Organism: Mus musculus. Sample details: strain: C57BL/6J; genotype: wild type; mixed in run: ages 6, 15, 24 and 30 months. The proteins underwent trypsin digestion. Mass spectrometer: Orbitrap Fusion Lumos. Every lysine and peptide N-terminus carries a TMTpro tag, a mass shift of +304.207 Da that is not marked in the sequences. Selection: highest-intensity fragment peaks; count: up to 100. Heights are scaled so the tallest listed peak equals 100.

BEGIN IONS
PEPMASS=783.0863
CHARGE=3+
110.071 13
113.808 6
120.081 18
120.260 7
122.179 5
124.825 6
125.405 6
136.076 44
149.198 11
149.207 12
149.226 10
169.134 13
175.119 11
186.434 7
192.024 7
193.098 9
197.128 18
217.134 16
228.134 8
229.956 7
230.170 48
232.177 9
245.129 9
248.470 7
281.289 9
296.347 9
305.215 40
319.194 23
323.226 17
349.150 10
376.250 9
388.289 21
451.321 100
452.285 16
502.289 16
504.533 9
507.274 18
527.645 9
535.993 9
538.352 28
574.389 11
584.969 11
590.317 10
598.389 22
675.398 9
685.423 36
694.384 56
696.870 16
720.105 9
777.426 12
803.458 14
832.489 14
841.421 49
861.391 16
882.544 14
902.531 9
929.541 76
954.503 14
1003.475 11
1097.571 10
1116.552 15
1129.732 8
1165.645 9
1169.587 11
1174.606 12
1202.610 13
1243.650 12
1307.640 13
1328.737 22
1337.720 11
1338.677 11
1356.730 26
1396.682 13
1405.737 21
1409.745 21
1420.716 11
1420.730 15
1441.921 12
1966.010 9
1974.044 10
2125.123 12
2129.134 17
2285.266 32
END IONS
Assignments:
120.081  F immonium
136.076  Y immonium
305.215  intact tag
349.150  GYQ internal
451.321  y1
452.285  b1
598.389  y2
694.384  b4
777.426  b5-CH4SO
841.421  b5
882.544  y5
954.503  b6
Plausible peptides:
#1 FGNAM[+15.9949]LYGYQVGQFK 0.99
Modifications: oxidation on M5; Calculated monoisotopic mass: 2346.2328 Da; Species: Mus musculus; Measured neutral mass: 2346.237 Da